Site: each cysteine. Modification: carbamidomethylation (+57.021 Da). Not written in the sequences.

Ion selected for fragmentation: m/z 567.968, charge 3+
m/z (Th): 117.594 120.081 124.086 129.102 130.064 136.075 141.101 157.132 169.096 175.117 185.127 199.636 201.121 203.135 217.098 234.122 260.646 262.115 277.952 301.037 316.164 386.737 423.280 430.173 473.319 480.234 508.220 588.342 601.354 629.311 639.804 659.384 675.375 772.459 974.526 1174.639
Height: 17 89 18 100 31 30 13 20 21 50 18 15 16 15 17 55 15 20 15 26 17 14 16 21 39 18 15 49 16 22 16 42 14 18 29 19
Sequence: KAPACTVSDLADGLKR 0.99
Mods: only the fixed ones
Elemental formula: C71H124N22O24S
Share of listed intensity explained: 31%
Cleavages seen: 8 of 15
Protein match: UDP-glucose 4-epimerase (capD, A0A0K2GG11)
Position in protein: 228-243
Fragment annotation:
| m/z | ion |
|---|---|
| 175.12 | y1 |
| 386.74 | y7²⁺ |
| 430.17 | PACT internal |
| 473.32 | y4 |
| 588.34 | y5 |
| 629.31 | b6 |
| 659.38 | y6 |
| 772.46 | y7 |
| 974.53 | y9 |
| 1174.64 | y11 |

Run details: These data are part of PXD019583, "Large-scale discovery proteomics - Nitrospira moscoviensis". The sample was obtained from Nitrospira moscoviensis. The sample: run type: fraction series; strain: M-1; genome: NZ_CP011801.1; material: cells; medium: NOB mineral salts medium with nitrite; setting: membrane bioreactor, steady state; extract: soluble protein fraction, high pH reversed-phase fractionated; fraction: high pH fraction 5. The peptides result from digestion with trypsin. The mass spectrometer was Q Exactive.